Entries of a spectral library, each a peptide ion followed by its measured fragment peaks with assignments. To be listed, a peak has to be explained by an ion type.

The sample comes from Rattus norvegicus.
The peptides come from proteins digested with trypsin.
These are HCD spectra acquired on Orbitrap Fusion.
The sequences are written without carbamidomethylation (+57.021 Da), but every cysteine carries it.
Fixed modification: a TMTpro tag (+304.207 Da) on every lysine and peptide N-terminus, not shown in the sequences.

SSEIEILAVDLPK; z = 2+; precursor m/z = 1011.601
305.214=20 "intact tag",
392.247=13 "b1",
451.320=30 "y1",
479.279=6 "b2",
548.373=100 "y2",
580.326=7 "a3",
608.321=29 "b3",
661.457=23 "y3",
721.405=22 "b4",
776.484=14 "y4",
822.453=6 "a5",
850.448=60 "b5",
875.552=8 "y5",
935.537=5 "a6",
946.589=8 "y6",
963.532=38 "b6",
1059.673=7 "y7",
1076.616=25 "b7",
1147.653=17 "b8",
1246.723=6 "b9",
1361.749=15 "b10"
Confidence in the match: 99%

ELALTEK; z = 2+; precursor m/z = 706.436
305.215=35 "intact tag",
406.262=18 "a1",
434.257=100 "b1",
451.320=59 "y1",
519.346=11 "a2",
547.341=63 "b2",
562.352=4 "y2-H2O",
580.363=27 "y2",
590.384=11 "a3",
618.378=87 "b3",
681.410=49 "y3",
703.468=8 "a4",
731.463=48 "b4",
794.495=27 "y4",
814.500=7 "b5-H2O",
832.510=20 "b5",
865.531=22 "y5",
943.542=5 "b6-H2O",
961.553=16 "b6",
978.616=17 "y6"
Confidence in the match: 99%

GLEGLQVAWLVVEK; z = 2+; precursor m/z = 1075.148
159.092=27 "immonium W",
305.214=100 "intact tag",
362.236=35 "b1",
447.325=17 "a2",
451.320=92 "y1",
475.320=24 "b2",
580.362=56 "y2",
604.362=56 "b3",
661.383=46 "b4",
679.430=59 "y3",
746.473=16 "a5",
774.467=39 "b5",
778.499=18 "y4",
902.526=57 "b6",
1001.594=38 "b7",
1002.598=39 "b7 13C",
1072.631=59 "b8"
Confidence in the match: 99%

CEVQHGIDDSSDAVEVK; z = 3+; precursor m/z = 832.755
195.088=14 "int HG",
305.214=38 "intact tag",
451.320=88 "y1",
465.245=15 "b1",
479.740=43 "b5^2+",
508.251=90 "b6^2+",
550.388=56 "y2",
564.793=16 "b7^2+",
594.288=47 "b2",
622.307=28 "b8^2+",
661.420=15 "y3-H2O",
665.361=13 "a3",
679.431=63 "y3",
679.820=38 "b9^2+",
693.356=54 "b3",
723.336=12 "b10^2+",
778.499=24 "y4",
793.419=11 "a4",
815.360=15 "b12-H2O^2+",
821.414=100 "b4",
824.365=75 "b12^2+",
849.536=21 "y5",
859.884=29 "b13^2+",
958.474=15 "b5",
964.564=9 "y6",
1138.626=10 "y8",
1368.682=9 "y10"
Confidence in the match: 99%